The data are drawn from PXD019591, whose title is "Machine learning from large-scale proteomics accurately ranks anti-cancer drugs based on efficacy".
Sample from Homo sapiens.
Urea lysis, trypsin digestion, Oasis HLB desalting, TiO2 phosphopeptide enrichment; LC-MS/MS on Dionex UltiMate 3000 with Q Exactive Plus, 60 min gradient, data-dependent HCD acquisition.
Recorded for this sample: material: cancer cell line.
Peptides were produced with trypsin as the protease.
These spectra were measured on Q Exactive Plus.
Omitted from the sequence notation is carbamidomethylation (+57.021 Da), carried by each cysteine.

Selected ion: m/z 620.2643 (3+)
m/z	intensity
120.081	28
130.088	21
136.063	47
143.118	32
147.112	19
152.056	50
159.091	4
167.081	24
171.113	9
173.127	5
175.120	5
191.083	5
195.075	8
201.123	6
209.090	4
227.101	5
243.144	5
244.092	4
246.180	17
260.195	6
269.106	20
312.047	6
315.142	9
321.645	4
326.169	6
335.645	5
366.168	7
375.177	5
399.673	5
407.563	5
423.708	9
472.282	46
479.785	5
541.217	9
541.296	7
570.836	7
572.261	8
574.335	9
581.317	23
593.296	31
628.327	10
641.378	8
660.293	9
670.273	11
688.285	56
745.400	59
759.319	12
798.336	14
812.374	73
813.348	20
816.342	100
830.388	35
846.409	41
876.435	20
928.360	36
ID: NKSNEDQS[+79.9663]MGNWQIK 75%; alternatively NKS[+79.9663]NEDQSMGNWQIK 20%
Source protein: Prelamin-A/C (LMNA, P02545)
Taxon: Homo sapiens
Observed mass: 1857.771 Da
Peak identities, assuming the first:
m/z 147.112: y1
m/z 260.195: y2
m/z 574.335: y4
m/z 745.400: y6
m/z 876.435: y7
m/z 243.144: b2
m/z 688.285: b6
m/z 816.342: b7
m/z 130.088: y1-NH3
m/z 670.273: b6-H2O
m/z 335.645: b6-H2O²⁺
m/z 798.336: b7-H2O
m/z 399.673: b7-H2O²⁺
m/z 660.293: a6
m/z 159.091: imm W